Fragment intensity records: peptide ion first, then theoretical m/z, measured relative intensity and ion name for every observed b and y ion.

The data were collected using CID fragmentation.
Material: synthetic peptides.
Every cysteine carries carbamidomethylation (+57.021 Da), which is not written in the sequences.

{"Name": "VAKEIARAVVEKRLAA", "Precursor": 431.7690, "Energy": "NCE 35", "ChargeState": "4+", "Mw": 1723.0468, "productMz": [150.11, 161.09, 171.11, 186.80, 215.64, 229.81, 256.83, 262.83, 271.17, 274.18, 280.51, 299.21, 306.69, 313.53, 344.21, 346.55, 371.57, 384.74, 389.57, 393.75, 395.25, 420.26, 428.25, 430.28, 432.27, 432.94, 469.79, 475.96, 478.80, 484.30, 518.65, 521.99, 541.33, 542.33, 545.67, 556.85, 558.37, 592.37, 612.37, 647.90, 648.91, 687.41, 713.43, 725.95, 768.47, 777.48, 782.49, 786.48, 839.51, 938.58, 956.59], "intensity": [0.1, 1.7, 4.5, 0.4, 0.3, 0.3, 1.7, 0.2, 0.8, 1.0, 0.8, 4.2, 3.5, 1.2, 0.6, 0.4, 0.5, 8.7, 5.6, 13.8, 1.4, 22.0, 0.6, 0.1, 0.1, 0.1, 2.5, 7.5, 0.2, 4.1, 93.1, 21.0, 2.5, 100.0, 67.7, 1.0, 0.7, 0.9, 1.4, 1.3, 3.4, 0.3, 7.5, 0.3, 3.6, 0.5, 0.3, 0.1, 0.1, 0.1, 0.1], "ion": ["b3²⁺", "y2", "b2", "y5³⁺", "y4²⁺", "y6³⁺", "b7³⁺", "y7³⁺", "b5²⁺", "y3", "b8³⁺", "b3", "b6²⁺", "b9³⁺", "y6²⁺", "b10³⁺", "y10³⁺", "b7²⁺", "b11³⁺", "y7²⁺", "y11³⁺", "b8²⁺", "b4", "y4", "b12³⁺", "y12³⁺", "b9²⁺", "y13³⁺", "y9²⁺", "b13³⁺", "y14³⁺", "b14³⁺", "b5", "y15³⁺", "b15³⁺", "y10²⁺", "y5", "y11²⁺", "b6", "b12²⁺", "y12²⁺", "y6", "y13²⁺", "b13²⁺", "b7", "y14²⁺", "b14²⁺", "y7", "b8", "b9", "y9"]}

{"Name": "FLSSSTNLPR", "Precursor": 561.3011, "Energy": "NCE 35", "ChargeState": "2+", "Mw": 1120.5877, "productMz": [175.12, 261.16, 272.17, 344.19, 348.19, 385.26, 431.22, 435.22, 487.77, 499.30, 522.26, 600.35, 623.30, 687.38, 737.35, 774.41, 850.43, 861.44, 947.48, 974.53], "intensity": [1.7, 26.8, 25.1, 0.3, 8.0, 6.7, 5.3, 1.8, 3.1, 5.0, 2.9, 10.7, 1.2, 12.1, 1.8, 15.1, 10.9, 100.0, 0.9, 1.5], "ion": ["y1", "b2", "y2", "y6²⁺", "b3", "y3", "y8²⁺", "b4", "y9²⁺", "y4", "b5", "y5", "b6", "y6", "b7", "y7", "b8", "y8", "b9", "y9"]}

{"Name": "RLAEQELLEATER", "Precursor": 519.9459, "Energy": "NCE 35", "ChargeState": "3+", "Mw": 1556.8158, "productMz": [171.12, 175.12, 203.11, 270.19, 299.67, 303.15, 304.16, 341.23, 359.69, 364.19, 405.21, 416.23, 420.73, 470.27, 476.25, 477.27, 480.75, 541.80, 544.78, 577.31, 598.33, 605.29, 609.30, 627.84, 692.36, 701.36, 718.37, 727.37, 831.46, 840.46, 953.54, 960.50, 1082.58], "intensity": [0.2, 3.1, 0.3, 0.5, 1.5, 3.6, 16.9, 1.7, 15.8, 12.8, 33.2, 7.2, 73.8, 3.2, 45.4, 100.0, 1.6, 83.8, 0.5, 36.3, 3.3, 79.3, 0.6, 30.4, 7.1, 4.1, 34.9, 24.9, 4.6, 29.2, 6.5, 0.8, 0.5], "ion": ["b3²⁺", "y1", "y3²⁺", "b2", "b5²⁺", "y5²⁺", "y2", "b3", "y6²⁺", "b6²⁺", "y3", "y7²⁺", "b7²⁺", "b4", "y4", "b8²⁺", "y8²⁺", "b9²⁺", "y9²⁺", "b10²⁺", "b5", "y5", "y10²⁺", "b11²⁺", "b12²⁺", "y12²⁺", "y6", "b6", "y7", "b7", "b8", "y8", "b9"]}

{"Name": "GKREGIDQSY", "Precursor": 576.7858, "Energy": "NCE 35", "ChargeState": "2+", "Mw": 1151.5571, "productMz": [182.08, 186.12, 269.11, 321.19, 342.22, 378.70, 397.17, 442.73, 471.27, 484.23, 486.25, 512.20, 528.29, 548.28, 625.28, 641.37, 682.30, 756.40, 811.35, 884.46, 967.45, 971.49], "intensity": [11.1, 1.0, 9.9, 0.7, 6.1, 48.8, 19.7, 17.9, 5.1, 0.8, 36.2, 3.0, 2.8, 1.2, 0.8, 21.5, 1.4, 100.0, 2.1, 15.9, 6.8, 2.0], "ion": ["y1", "b2", "y2", "b6²⁺", "b3", "b7²⁺", "y3", "b8²⁺", "b4", "y8²⁺", "b9²⁺", "y4", "b5", "y9²⁺", "y5", "b6", "y6", "b7", "y7", "b8", "y8", "b9"]}

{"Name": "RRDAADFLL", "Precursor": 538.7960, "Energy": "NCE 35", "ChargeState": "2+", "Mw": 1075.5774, "productMz": [245.19, 250.14, 285.66, 313.21, 343.17, 392.25, 416.71, 428.24, 473.25, 499.27, 507.28, 570.31, 578.32, 649.36, 685.34, 764.38, 832.41, 920.48, 945.49], "intensity": [0.9, 1.2, 3.1, 2.5, 100.0, 0.9, 7.2, 3.7, 21.1, 0.7, 0.5, 1.1, 0.1, 1.3, 3.9, 0.2, 0.5, 0.3, 0.7], "ion": ["y2", "b4²⁺", "b5²⁺", "b2", "b6²⁺", "y3", "b7²⁺", "b3", "b8²⁺", "b4", "y4", "b5", "y5", "y6", "b6", "y7", "b7", "y8", "b8"]}

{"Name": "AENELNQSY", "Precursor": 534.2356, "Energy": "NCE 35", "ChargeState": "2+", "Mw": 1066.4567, "productMz": [182.08, 201.09, 269.11, 315.13, 397.17, 444.17, 511.21, 557.26, 624.30, 671.30, 753.34, 799.36, 867.38, 886.39], "intensity": [27.8, 3.1, 15.6, 4.0, 16.6, 47.7, 100.0, 80.1, 7.4, 12.1, 2.0, 5.8, 0.3, 4.6], "ion": ["y1", "b2", "y2", "b3", "y3", "b4", "y4", "b5", "y5", "b6", "y6", "b7", "y7", "b8"]}

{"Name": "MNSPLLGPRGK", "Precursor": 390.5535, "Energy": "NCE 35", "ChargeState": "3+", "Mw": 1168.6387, "productMz": [147.11, 204.13, 229.15, 246.09, 257.66, 314.20, 333.12, 360.24, 419.27, 430.18, 457.29, 462.78, 512.27, 514.31, 519.81, 543.26, 627.39, 656.34, 740.48, 837.53], "intensity": [1.2, 0.2, 5.5, 15.8, 3.2, 1.5, 4.1, 0.4, 20.3, 0.3, 2.2, 82.0, 12.4, 4.2, 100.0, 1.6, 1.0, 0.2, 0.2, 0.3], "ion": ["y1", "y2", "y4²⁺", "b2", "y5²⁺", "y6²⁺", "b3", "y3", "y8²⁺", "b4", "y4", "y9²⁺", "b10²⁺", "y5", "y10²⁺", "b5", "y6", "b6", "y7", "y8"]}

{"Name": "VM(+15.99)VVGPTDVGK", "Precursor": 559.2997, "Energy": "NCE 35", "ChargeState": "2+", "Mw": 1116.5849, "productMz": [204.13, 247.11, 260.14, 303.20, 337.18, 346.18, 386.71, 418.23, 436.25, 445.25, 502.27, 509.77, 519.28, 599.32, 616.33, 673.35, 700.37, 772.42, 815.40, 871.49, 914.47, 971.49, 1018.52], "intensity": [3.3, 35.6, 0.8, 5.3, 0.1, 53.9, 1.1, 11.5, 1.1, 32.7, 16.3, 13.4, 1.3, 0.1, 19.4, 82.4, 5.3, 79.1, 3.7, 100.0, 6.5, 2.6, 1.3], "ion": ["y2", "b2", "y5²⁺", "y3", "y7²⁺", "b3", "y8²⁺", "y4", "y9²⁺", "b4", "b5", "y10²⁺", "y5", "b6", "y6", "y7", "b7", "y8", "b8", "y9", "b9", "b10", "y10"]}